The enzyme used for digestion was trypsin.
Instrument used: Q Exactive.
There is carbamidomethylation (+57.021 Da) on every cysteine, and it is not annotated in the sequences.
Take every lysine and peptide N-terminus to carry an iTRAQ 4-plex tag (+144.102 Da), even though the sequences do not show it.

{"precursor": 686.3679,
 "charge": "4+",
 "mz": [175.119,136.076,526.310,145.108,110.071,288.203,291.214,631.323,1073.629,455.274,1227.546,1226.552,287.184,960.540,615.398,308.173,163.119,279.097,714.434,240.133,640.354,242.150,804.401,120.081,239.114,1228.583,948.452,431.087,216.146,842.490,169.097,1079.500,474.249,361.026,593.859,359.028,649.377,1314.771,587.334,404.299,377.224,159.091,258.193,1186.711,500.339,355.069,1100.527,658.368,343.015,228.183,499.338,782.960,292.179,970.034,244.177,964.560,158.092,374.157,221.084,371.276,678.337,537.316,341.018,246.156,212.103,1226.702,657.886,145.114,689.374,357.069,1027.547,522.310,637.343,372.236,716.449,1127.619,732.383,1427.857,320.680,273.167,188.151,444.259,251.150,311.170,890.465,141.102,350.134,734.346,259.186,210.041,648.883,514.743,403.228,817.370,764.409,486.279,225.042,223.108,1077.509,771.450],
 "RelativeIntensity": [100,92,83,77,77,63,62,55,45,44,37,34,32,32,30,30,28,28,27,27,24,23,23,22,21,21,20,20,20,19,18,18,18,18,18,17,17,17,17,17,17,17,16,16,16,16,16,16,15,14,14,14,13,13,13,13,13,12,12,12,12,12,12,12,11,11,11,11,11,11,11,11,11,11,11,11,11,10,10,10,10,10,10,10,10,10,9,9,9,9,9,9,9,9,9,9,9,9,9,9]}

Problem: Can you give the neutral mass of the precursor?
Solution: The neutral mass is 2741.442 Da, from (m/z − 1.00728) × 4.

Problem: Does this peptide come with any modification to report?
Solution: Negative.

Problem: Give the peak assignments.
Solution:
H immonium: 110.071
Y immonium: 136.076
int. AP-CO: 141.102
intact tag: 145.108
y1-NH3: 158.092
int. AP: 169.097
y1: 175.119
a1: 188.151
b1: 216.146
int. TH: 239.114
int. APA: 240.133
int. LQ: 242.150
int. HL: 251.150
a2: 259.186
int. YD: 279.097
b2: 287.184
int. APAA: 311.170
int. AYD: 350.134
b4: 455.274
y12(3+): 522.310
b5: 526.310
y8(2+): 537.316
y9(2+): 593.859
y5: 631.323
y10-H2O(2+): 648.883
y10-NH3(2+): 649.377
y10(2+): 657.886
b6: 689.374
y11(2+): 714.434
y12(2+): 782.960
b7: 804.401
y7: 960.540
y16(2+): 970.034
y17(2+): 1027.547
y8: 1073.629
y9: 1186.711
y10: 1314.771
y11: 1427.857

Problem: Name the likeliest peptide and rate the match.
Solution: AAPAAYDASDTHLQILGKPVMER
Certainty: almost certain, 99%

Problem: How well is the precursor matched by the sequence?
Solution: The m/z calculates to 686.3676, so the error is +0.4 ppm.